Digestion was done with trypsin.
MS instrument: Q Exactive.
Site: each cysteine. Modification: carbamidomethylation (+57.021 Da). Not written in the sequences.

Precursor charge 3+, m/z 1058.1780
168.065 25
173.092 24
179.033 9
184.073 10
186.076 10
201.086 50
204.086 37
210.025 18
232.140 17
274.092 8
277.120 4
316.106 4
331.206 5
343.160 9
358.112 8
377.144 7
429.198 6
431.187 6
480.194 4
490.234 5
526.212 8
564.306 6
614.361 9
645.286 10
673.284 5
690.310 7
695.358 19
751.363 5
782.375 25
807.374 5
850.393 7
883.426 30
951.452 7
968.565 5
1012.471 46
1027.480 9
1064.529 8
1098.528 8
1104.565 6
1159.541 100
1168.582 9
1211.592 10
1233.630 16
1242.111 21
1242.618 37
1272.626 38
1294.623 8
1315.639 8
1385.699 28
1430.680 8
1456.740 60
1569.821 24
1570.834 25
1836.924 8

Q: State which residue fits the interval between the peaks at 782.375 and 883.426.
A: Difference 101.051, in line with threonine (T) (residue mass 101.048).

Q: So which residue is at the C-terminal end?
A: Residue: arginine (R).

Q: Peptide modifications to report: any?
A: No.

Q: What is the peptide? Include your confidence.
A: {"AEIDNFFETNGVEHLALIFETSNSYVGR": "99%"}

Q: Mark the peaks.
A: y(2) at 232.14, y(3) at 331.21, y(6) at 695.36, y(7) at 782.38, y(8) at 883.43, y(9) at 1012.47, y(10) at 1159.54, y(11) at 1272.63, y(12) at 1385.70, y(13) at 1456.74, y(14) at 1569.82, y(21)^2 at 1168.58, y(22)^2 at 1242.11, y(23)^2 at 1315.64, b(2) at 201.09, b(4) at 429.20, b(6) at 690.31, b(5)-17 at 526.21, b(6)-17 at 673.28, b(15)-17^2 at 850.39, a(2) at 173.09, FE internal at 277.12, IDN internal at 343.16, DNF internal at 377.14, y(22)^2 isotope at 1242.62, y(14) isotope at 1570.83

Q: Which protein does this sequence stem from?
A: Sulfhydryl oxidase (LOC106584316, A0A1S3PBL0), residues 184 to 211.

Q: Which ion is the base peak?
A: What appears at m/z 1159.541 is y(10), namely the last 10 residues (FETSNSYVGR), charge 1+.